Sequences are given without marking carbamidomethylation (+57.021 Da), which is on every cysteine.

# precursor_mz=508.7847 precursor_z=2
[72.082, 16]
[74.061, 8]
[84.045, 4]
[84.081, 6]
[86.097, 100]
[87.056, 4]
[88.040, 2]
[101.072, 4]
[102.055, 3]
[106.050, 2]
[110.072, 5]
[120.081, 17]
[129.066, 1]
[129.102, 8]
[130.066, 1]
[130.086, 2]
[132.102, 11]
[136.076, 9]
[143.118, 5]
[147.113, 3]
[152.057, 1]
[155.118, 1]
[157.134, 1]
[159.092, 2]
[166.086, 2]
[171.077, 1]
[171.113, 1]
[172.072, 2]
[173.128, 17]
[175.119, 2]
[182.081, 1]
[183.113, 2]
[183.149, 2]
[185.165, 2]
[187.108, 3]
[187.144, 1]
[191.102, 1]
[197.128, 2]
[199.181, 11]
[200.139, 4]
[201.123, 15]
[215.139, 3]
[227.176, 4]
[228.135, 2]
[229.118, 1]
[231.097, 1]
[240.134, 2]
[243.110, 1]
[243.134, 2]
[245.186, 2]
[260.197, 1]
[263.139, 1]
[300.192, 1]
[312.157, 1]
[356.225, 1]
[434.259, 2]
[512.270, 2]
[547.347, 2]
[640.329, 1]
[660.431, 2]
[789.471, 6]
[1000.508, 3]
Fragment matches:
ion	m/z
y(1) +L	132.10
y(2) +L	245.19
b(2) +TV	201.12
b(3) +V	300.19
y(2)-H2O	227.18
b(2)-H2O	183.11
b(5)-H2O	512.27
b(7)-H2O	640.33
a(1)	74.06
a(2)	173.13
int(AG-CO)	101.07
int(AG)	129.07
int(GN)	172.07
int(NL-CO)	200.14
int(NL)	228.14
int(TE)	231.10
int(AGN)	243.11
imm V	72.08
imm E-H2O	84.05
imm L/I	86.10
imm N	87.06
imm E	102.06
Shortlist: {"TVVTEAGNLL": "40%"}
Measured neutral mass: 1015.555 Da

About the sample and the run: Origin (species): Mus musculus. Recorded for this sample: strain: NOD; material: pancreatic islets. Peptides were generated by digestion with trypsin. MS used: timsTOF. The peak lists were processed by MaxQuant, which moves fragments of known charge to their 1+ m/z.